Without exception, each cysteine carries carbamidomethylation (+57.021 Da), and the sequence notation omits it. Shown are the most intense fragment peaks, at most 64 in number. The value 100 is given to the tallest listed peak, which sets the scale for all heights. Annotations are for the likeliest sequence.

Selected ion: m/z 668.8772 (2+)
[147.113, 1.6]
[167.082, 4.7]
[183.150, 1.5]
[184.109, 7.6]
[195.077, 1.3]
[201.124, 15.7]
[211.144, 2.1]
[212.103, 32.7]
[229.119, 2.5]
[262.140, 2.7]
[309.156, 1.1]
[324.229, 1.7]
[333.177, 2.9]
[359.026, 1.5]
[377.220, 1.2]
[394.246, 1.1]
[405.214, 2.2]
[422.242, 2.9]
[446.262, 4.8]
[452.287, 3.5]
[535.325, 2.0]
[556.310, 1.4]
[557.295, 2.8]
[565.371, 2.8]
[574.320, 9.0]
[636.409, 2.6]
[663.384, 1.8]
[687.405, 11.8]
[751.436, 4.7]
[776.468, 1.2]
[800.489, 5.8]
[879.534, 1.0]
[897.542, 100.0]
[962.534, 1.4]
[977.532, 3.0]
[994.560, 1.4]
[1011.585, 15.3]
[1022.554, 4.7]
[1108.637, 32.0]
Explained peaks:
147.113: y1+
262.140: y2+
333.177: y3+
446.262: y4+
574.320: y5+
687.405: y6+
800.489: y7+
897.542: y8+
1011.585: y9+
1108.637: y10+
229.119: b2+
556.310: y5-H2O+
557.295: y5-NH3+
879.534: y8-H2O+
994.560: y9-NH3+
201.124: a2+
183.150: internal-LP-CO
184.109: internal-PN-CO
211.144: internal-LP
212.103: internal-PN
309.156: internal-PNP
324.229: internal-PLI
422.242: internal-LPNP
452.287: internal-PLIQ
535.325: internal-PNPLI
565.371: internal-PLIQL
636.409: internal-PLIQLA
663.384: internal-PNPLIQ
Rank 1: DLPNPLIQLADK
Confidence: firm, 99%
PTMs: none; Formula: C60H101N15O19; Calculated monoisotopic mass: 1335.7398 Da; Share of listed intensity explained: 91%; Cleavages seen: 10 of 11; Measured neutral mass: 1335.740 Da

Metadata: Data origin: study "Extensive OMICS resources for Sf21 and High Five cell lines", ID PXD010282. The study's record names Spodoptera frugiperda and Trichoplusia ni. enzyme=trypsin. Fragment m/z values are singly charged equivalents where a charge could be assigned, and as recorded otherwise.